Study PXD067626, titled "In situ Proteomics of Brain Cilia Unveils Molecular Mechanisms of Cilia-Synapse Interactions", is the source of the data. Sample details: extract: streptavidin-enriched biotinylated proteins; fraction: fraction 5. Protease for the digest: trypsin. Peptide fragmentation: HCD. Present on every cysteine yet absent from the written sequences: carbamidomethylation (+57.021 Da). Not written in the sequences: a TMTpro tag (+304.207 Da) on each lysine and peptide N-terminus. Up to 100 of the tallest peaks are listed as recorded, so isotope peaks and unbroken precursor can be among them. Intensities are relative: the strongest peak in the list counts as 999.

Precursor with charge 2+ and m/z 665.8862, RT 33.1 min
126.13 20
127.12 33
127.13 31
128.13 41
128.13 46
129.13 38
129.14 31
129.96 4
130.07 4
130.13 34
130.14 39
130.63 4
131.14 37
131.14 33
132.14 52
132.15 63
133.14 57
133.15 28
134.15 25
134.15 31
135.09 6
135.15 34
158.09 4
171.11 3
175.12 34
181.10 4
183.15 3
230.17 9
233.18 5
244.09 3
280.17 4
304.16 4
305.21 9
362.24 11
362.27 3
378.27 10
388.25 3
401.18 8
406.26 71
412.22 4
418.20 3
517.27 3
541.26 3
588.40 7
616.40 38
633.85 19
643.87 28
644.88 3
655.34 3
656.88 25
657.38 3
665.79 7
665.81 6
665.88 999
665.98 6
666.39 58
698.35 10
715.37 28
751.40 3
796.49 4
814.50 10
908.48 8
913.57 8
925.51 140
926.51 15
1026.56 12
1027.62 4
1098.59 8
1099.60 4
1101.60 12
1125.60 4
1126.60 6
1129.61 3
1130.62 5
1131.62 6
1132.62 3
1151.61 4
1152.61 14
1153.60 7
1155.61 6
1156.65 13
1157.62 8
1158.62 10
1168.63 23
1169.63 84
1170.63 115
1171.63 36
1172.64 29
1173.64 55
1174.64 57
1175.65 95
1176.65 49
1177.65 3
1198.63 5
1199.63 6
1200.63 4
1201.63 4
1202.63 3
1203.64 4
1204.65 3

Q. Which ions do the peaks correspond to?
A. 175.12 [y1 +R]; 304.16 [y2 +E]; 418.20 [y3 +N]; 517.27 [y4 +V]; 715.37 [y6 +PT]; 925.51 [y8 +PL]; 406.26 [b1 +T]; 616.40 [b3 +PL]; 814.50 [b5 +PT]; 913.57 [b6 +V]; 1027.62 [b7 +N]; 1156.65 [b8 +E]; 158.09 [y1-17]; 401.18 [y3-17]; 698.35 [y6-17]; 908.48 [y8-17]; 796.49 [b5-18]; 378.27 [a1]; 588.40 [a3]; 656.88 [precursor-18^2+]; 665.88 [precursor^2+]; 412.22 [internal-PTVN]; 541.26 [internal-PTVNE]; 305.21 [whole tag]; 126.13 [reporter]; 127.12 [reporter]; 127.13 [reporter]; 128.13 [reporter]; 128.13 [reporter]; 129.13 [reporter]; 129.14 [reporter]; 130.13 [reporter]; 130.14 [reporter]; 131.14 [reporter]; 131.14 [reporter]; 132.14 [reporter]; 132.15 [reporter]; 133.14 [reporter]; 133.15 [reporter]; 134.15 [reporter]; 134.15 [reporter]; 135.15 [reporter]; 657.38 [precursor-18^2+ isotope]; 666.39 [precursor^2+ isotope]; 926.51 [y8 isotope]

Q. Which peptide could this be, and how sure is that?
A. TPLPTVNER
Est. probability: 0.99

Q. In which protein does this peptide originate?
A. Serine/threonine-protein kinase MARK1 (Mark1, Q8VHJ5), residues 5 to 13; number of other genes with the same peptide: 1.

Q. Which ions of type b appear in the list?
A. b1, b3, b5, b6, b7 and b8.

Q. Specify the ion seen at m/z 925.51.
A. The ion y8 gives the peak at m/z 925.51; it corresponds to the last 8 residues (PLPTVNER), charge 1+.

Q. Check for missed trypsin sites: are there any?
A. Missed cleavages: none.